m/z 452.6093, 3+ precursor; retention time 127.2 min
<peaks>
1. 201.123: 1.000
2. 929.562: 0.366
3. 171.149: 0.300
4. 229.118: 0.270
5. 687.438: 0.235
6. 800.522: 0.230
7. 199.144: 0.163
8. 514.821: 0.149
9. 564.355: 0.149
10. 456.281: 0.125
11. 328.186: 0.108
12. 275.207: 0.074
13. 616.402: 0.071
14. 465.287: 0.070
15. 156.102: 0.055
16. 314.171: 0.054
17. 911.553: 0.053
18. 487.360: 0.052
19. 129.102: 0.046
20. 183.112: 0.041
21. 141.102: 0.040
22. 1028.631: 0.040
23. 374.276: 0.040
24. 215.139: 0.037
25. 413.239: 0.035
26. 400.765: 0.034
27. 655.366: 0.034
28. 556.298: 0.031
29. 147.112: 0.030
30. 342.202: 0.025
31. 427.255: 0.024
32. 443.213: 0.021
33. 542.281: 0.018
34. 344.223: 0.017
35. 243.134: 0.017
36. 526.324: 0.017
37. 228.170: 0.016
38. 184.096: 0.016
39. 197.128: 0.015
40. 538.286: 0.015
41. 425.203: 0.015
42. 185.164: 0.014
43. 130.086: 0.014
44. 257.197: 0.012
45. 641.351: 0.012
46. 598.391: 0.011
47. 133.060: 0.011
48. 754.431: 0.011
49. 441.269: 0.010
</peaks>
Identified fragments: 201.12 is a2 | 929.56 is y8 | 171.15 is internal VV-28 | 229.12 is b2 | 687.44 is y6 | 800.52 is y7 | 199.14 is internal VV | 514.82 is y9^2+ | 564.36 is y10^2+ | 456.28 is y8-18^2+ | 328.19 is b3 | 275.21 is y2 | 616.40 is y5 | 465.29 is y8^2+ | 314.17 is internal EIA | 911.55 is y8-18 | 487.36 is y4 | 129.10 is y1-18 | 1028.63 is y9 | 374.28 is y3 | 215.14 is internal EI-28 | 413.24 is internal VEIA | 400.77 is y7^2+ | 556.30 is b5 | 147.11 is y1 | 342.20 is internal VEI | 427.26 is b4 | 443.21 is internal EIAE | 344.22 is y6^2+ | 243.13 is internal EI | 228.17 is internal VK | 538.29 is b5-18 | 130.09 is y1-17 | 257.20 is y2-18 | 598.39 is y5-18 | 441.27 is internal IVVE
First choice: DIVVEIAELVKK (confident)
Elemental formula: C62H110N14O19; Monoisotopic mass: 1354.8072 Da; Error: -0.8 ppm; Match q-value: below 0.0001; Protein: Pyruvate, phosphate dikinase (ppdK, A0ABV1DDD0); Protein positions: 414-425; Organism: Enterocloster hominis; Observed mass: 1354.806 Da; Order not fixed by the main ion series: D1-I2

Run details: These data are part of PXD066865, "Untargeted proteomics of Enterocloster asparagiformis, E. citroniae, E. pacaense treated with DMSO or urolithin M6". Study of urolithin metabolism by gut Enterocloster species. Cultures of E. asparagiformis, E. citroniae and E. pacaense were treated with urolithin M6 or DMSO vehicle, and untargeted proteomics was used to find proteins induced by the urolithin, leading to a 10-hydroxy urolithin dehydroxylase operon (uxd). Recorded for this sample: material: cell lysate; treatment: vehicle (DMSO); time: 4 h. The protein sample was treated with trypsin for digestion. The instrument was Orbitrap Fusion.